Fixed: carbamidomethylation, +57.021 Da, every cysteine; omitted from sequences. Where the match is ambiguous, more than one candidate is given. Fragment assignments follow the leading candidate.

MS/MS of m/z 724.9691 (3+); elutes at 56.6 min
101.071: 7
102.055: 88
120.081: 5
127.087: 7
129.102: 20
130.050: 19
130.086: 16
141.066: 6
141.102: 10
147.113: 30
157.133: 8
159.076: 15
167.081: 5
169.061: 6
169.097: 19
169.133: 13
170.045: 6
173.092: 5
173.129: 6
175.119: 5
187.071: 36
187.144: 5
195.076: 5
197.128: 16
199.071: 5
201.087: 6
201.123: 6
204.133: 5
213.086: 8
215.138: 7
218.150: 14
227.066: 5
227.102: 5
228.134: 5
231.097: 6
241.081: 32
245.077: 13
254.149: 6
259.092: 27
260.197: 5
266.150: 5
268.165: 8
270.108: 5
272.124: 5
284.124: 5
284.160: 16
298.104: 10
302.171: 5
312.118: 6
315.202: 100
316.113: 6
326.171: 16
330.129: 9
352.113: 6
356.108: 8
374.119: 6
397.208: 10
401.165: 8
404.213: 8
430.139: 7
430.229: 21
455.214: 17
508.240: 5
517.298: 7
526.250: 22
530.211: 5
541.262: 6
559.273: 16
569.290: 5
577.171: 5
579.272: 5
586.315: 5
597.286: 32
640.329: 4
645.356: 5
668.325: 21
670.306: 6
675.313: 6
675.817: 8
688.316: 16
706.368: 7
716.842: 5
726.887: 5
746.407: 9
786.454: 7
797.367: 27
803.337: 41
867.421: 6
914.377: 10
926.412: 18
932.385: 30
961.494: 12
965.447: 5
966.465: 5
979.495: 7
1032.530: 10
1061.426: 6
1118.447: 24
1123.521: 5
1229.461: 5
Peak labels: {"y1": 147.113, "y2": 218.150, "y3": 315.202, "y4": 430.229, "y5": 559.273, "y6": 688.316, "y7": 803.337, "y8": 932.385, "y9": 1061.426, "y10": 1118.447, "b2": 169.097, "b3": 268.165, "b4": 397.208, "b5": 526.250, "b6": 597.286, "b7": 668.325, "b8": 797.367, "b9": 926.412, "y1-H2O": 129.102, "y1-NH3": 130.086, "y2-NH3": 201.123, "y5-H2O": 541.262, "y6-H2O": 670.306, "y8-H2O": 914.377, "b5-H2O": 508.240, "b6-H2O": 579.272, "a2": 141.102, "a6": 569.290, "a7": 640.329, "internal EG-CO": 159.076, "internal EG-H2O": 169.061, "internal PV-CO": 169.133, "internal EA-CO": 173.092, "internal EG": 187.071, "internal PV": 197.128, "internal EA": 201.087, "internal DP": 213.086, "internal ED-H2O": 227.066, "internal EE-CO": 231.097, "internal EE-H2O": 241.081, "internal ED": 245.077, "internal EE": 259.092, "internal EAA": 272.124, "internal DPA": 284.124, "internal EEG-H2O": 298.104, "internal EEA-H2O": 312.118, "internal EEG": 316.113, "internal PVE": 326.171, "internal EEA": 330.129, "internal EED-H2O": 356.108, "internal EED": 374.119, "internal EEAA": 401.165, "internal PVEE": 455.214, "imm. E": 102.055}
What it could be:
  APVEEAAEEEGEEDEEDPAK 0.99
Modifications: none; Theoretical neutral mass: 2171.8866 Da; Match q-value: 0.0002; Protein's organism: Chlorella vulgaris; Observed mass: 2171.885 Da; Residues the ladder does not order: A1-P2

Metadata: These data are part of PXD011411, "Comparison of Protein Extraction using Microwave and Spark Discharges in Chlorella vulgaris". In terms of species, the sample is from Chlorella vulgaris. Proteins were digested with trypsin. Mass spectrometer Q Exactive, fragmentation HCD.